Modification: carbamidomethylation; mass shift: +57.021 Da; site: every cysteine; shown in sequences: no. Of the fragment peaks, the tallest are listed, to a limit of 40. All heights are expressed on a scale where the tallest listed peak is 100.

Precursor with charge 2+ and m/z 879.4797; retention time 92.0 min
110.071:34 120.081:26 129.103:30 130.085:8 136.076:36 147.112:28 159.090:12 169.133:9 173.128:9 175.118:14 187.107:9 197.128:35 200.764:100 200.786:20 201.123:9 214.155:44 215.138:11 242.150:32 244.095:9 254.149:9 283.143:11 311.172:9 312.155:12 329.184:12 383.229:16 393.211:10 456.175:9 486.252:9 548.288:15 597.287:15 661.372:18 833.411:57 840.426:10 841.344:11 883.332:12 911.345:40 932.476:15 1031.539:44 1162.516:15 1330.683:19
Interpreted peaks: 129.10 = y1-H2O; 130.09 = y1-NH3; 147.11 = y1; 214.16 = a2; 242.15 = b2; 311.17 = b3-H2O; 312.16 = b3-NH3; 329.18 = b3; 548.29 = y4; 597.29 = b6-NH3; 661.37 = y5; 833.41 = y7; 932.48 = y8; 1031.54 = y9; 1330.68 = y12
Proposed sequence: QISVADIVVGDICQIK, probability 99%
Formula: C76H132N20O25S
Error: +3.1 ppm
Matched intensity: 42%
Bonds covered: 9 of 15
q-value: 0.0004
Neutral mass: 1756.945 Da
Order not shown by the fragments: Q1-I2, A5-I7, G10-D11, C13-I15

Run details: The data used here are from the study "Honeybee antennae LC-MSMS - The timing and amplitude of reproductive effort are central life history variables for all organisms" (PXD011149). The sample was prepared from Apis mellifera. enzyme=trypsin. Instrument of acquisition: Q Exactive.